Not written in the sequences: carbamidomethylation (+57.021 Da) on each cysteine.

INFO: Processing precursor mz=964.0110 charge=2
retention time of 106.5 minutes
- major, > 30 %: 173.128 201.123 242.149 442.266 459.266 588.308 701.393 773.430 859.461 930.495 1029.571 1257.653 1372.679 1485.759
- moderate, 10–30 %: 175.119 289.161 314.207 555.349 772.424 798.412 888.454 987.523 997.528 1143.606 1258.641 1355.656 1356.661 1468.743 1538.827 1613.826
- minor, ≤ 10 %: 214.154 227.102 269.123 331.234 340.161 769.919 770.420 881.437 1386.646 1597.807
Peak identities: 175.119: y1 +R, 289.161: y2 +N, 459.266: y4 +GI, 588.308: y5 +E, 701.393: y6 +L, 772.424: y7 +A, 859.461: y8 +S, 930.495: y9 +A, 1029.571: y10 +V, 1143.606: y11 +N, 1257.653: y12 +N, 1372.679: y13 +D, 1485.759: y14 +I, 1613.826: y15 +Q, 201.123: b2 +TV, 314.207: b3 +L, 442.266: b4 +Q, 555.349: b5 +I, 997.528: b9, 1355.656: y13-17, 798.412: y15-18^2, 881.437: b8-17, 173.128: a2, 214.154: int LQ-28, 242.149: int LQ, 1356.661: y13-17 iso1
Hits:
1) TVLQIDNNVASALEGINR [99%]
Mods: none | Chemical formula: C81H139N25O29 | Theoretical neutral mass: 1926.0171 Da | Explained intensity: 83% | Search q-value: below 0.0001 | Neutral mass: 1926.007 Da

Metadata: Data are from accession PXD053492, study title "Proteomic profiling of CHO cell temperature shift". Sampled organism(s): Cricetulus griseus. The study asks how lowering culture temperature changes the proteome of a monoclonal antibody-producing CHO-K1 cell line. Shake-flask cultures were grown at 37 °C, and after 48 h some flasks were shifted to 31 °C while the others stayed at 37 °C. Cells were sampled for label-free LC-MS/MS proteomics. Recorded for this sample: strain: CHO-K1 (monoclonal antibody producing); material: cells; medium: SFM-II; treatment: temperature shift to 31 °C. Proteins were cut into peptides with trypsin. MS2 spectra: HCD, acquired on Orbitrap Eclipse.